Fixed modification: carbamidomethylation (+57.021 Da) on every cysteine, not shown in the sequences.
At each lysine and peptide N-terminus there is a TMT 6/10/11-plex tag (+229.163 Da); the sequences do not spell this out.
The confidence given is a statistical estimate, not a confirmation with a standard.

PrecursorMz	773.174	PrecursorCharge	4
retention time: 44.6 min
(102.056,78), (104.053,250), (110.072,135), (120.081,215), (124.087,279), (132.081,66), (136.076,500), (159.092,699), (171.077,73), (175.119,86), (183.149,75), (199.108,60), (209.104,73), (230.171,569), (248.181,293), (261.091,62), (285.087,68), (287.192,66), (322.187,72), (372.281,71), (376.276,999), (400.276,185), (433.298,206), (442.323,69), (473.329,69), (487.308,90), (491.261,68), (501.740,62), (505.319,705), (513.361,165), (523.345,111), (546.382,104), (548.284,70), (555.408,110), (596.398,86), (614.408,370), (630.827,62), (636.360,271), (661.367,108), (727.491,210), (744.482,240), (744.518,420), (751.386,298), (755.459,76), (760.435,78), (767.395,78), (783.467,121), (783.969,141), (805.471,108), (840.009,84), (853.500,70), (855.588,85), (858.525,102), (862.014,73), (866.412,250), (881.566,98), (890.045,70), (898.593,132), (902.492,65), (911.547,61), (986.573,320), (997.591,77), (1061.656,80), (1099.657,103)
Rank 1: GIIAS[Phospho]SVGTILKS[Phospho]CGLHVTSIK isolated at M+1
P(correct): 0.20
Close rivals: GIIAS[Phospho]SVGTILKSCGLHVTS[Phospho]IK isolated at M+1, probability 0.10; GPHGRSNGASSHKPGSSPSSPREK isolated at M+1, probability 0.10; GIIAS[Phospho]SVGTILKSCGLHVT[Phospho]SIK isolated at M+1, probability 0.05
Precursor neutral mass: 3088.667 Da (M+1 peak)
Peak identities (best match): y1 = 376.276; b1 = 287.192; b2 = 400.276; b3 = 513.361; y7-NH3(2+) = 505.319; b9-H3PO4 = 997.591; a2 = 372.281; imm H = 110.072; cleaved tag = 230.171

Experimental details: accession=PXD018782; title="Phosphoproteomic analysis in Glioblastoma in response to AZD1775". Origin (species): Homo sapiens. The proteins were cleaved with trypsin. How were the ions fragmented? By HCD.